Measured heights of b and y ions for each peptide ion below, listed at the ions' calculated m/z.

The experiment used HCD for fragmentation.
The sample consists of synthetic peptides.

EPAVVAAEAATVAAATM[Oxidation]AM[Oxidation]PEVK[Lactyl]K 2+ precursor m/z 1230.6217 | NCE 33
397.21  999 b4, 496.28  551 b5, 347.23  246 y2, 1037.50  238 y8, 147.11  219 y1, 1209.59  217 y10, 1450.73  178 y13, 1423.74  143 b16,
1109.58  122 b12, 1117.57  97 y22++

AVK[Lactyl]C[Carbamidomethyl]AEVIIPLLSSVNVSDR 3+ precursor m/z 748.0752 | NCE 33
1186.64  999 y11, 863.42  624 y8, 976.51  422 y9, 175.12  254 y1, 776.39  215 y7, 590.29  143 y5, 593.82  132 y11++, 1089.59  129 y10,
689.36  110 y6, 371.23  96 b3, 377.18  58 y3, 1299.73  53 y12, 830.41  44 b7, 476.25  42 y4, 1086.09  40 y19++, 171.11  38 b2,
943.49  25 b8, 290.15  24 y2, 602.30  15 b5, 650.37  14 y12++, 1412.81  13 y13, 1153.63  9 b10

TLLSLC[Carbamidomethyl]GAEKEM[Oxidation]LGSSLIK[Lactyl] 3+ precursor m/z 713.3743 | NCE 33
789.47  999 y7, 676.39  819 y6, 215.14  53 b2, 219.13  35 y1, 816.43  33 b8, 328.22  18 b3, 395.24  15 y7++, 332.22  15 y2,
601.81  14 b11++, 528.34  12 b5

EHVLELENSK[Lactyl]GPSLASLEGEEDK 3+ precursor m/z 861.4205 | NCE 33
977.44  999 y9, 906.41  833 y8, 1331.63  652 y13, 262.14  555 y2, 577.25  532 y5, 721.39  524 b6, 1274.61  516 y12, 608.30  450 b5,
366.18  403 b3, 1090.53  402 y10, 706.29  376 y6, 1177.56  365 y11, 147.11  353 y1, 819.37  314 y7, 267.11  297 b2, 1051.51  294 b9,
850.43  255 b7, 1308.64  246 b11, 479.26  202 b4, 1251.62  199 b10, 637.81  98 y12++

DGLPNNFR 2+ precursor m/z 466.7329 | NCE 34
647.33  999 y5, 324.17  234 y5++, 550.27  226 y4, 175.12  198 y1, 436.23  76 y3, 173.06  66 b2, 322.19  39 y2, 286.14  31 b3,
760.41  15 y6, 817.43  7 y7

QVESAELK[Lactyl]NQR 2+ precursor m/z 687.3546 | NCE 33
175.12  999 y1, 644.29  125 b6, 757.37  112 b7, 430.24  67 y6++, 357.18  61 b3, 228.13  52 b2, 957.49  45 b8, 444.21  41 b4

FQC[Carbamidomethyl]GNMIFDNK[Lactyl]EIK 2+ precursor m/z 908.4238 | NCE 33
965.49  999 y7, 276.13  718 b2, 1078.58  543 y8, 818.43  433 y6, 703.40  416 y5, 1209.62  285 y9, 1380.68  249 y11, 589.36  238 y4,
493.19  173 b4, 260.20  167 y2, 147.11  153 y1, 389.24  117 y3, 1323.66  92 y10

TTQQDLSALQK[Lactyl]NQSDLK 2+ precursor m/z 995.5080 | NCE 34
1303.69  999 y11, 704.36  759 y6, 1216.65  630 y10, 904.47  602 y7, 1145.62  546 y9, 1032.53  501 y8, 260.20  358 y2, 1531.80  282 y13,
1416.77  257 y12, 462.26  254 y4, 147.11  223 y1, 574.25  186 b5, 687.33  168 b6, 590.31  161 y5, 331.16  134 b3, 1286.66  133 b11,
459.22  124 b4, 1659.85  100 y14, 375.22  99 y3, 774.36  76 b7, 845.40  74 b8, 203.10  56 b2

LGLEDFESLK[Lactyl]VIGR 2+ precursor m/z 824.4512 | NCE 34
844.53  999 y7, 1235.66  886 y10, 973.57  854 y8, 1120.64  735 y9, 1364.71  584 y11, 232.14  527 y2, 345.22  441 y3, 644.41  440 y5,
444.29  381 y4, 171.11  357 b2, 175.12  329 y1, 757.49  252 y6, 284.20  204 b3, 528.27  88 b5, 1534.81  79 y13, 413.24  77 b4,
739.40  40 y12++, 1477.79  37 y12, 675.33  33 b6

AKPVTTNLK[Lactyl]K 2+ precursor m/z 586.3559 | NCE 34
972.57  999 y8, 776.45  620 y6, 486.79  379 y8++, 200.14  242 b2, 875.52  184 y7, 347.23  127 y2, 675.40  125 y5, 147.11  97 y1,
574.36  37 y4, 460.31  34 y3

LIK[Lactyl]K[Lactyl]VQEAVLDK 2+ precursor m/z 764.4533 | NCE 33
901.50  999 y8, 1101.61  974 y9, 1301.73  961 y10, 427.29  692 b3, 802.43  609 y7, 375.22  526 y3, 262.14  523 y2, 651.37  493 y10++,
147.11  490 y1, 674.37  337 y6, 474.29  281 y4, 545.33  230 y5, 227.18  201 b2, 627.41  156 b4, 726.48  89 b5